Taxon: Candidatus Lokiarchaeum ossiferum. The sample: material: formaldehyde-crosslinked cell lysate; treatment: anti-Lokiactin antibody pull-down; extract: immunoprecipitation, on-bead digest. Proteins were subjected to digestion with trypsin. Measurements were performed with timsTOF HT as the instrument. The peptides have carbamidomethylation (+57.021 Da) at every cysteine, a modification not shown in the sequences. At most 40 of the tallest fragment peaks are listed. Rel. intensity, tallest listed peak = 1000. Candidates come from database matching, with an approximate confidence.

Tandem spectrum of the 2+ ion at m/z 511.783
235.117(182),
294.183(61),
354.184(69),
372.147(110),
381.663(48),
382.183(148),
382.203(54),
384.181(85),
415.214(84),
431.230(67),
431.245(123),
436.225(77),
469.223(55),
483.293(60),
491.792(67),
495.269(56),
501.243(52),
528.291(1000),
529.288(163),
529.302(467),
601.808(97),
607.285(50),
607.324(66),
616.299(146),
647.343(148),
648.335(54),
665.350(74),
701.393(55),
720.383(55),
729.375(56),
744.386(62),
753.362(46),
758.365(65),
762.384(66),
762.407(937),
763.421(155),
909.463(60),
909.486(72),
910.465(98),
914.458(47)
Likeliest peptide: IFPHPHFK
Probability: 99%
PTMs: none
Theoretical neutral mass: 1021.5498 Da
Species: Candidatus Lokiarchaeum
Observed mass: 1021.551 Da
Stretches of unproven order: F7-K8
Peak identities: 294.183 (y2); 431.245 (y3); 528.291 (y4); 665.350 (y5); 762.407 (y6); 909.463 (y7); 495.269 (b4); 729.375 (b6); 648.335 (y5-NH3); 235.117 (int PH); 382.183 (int FPH); 616.299 (int PHPHF)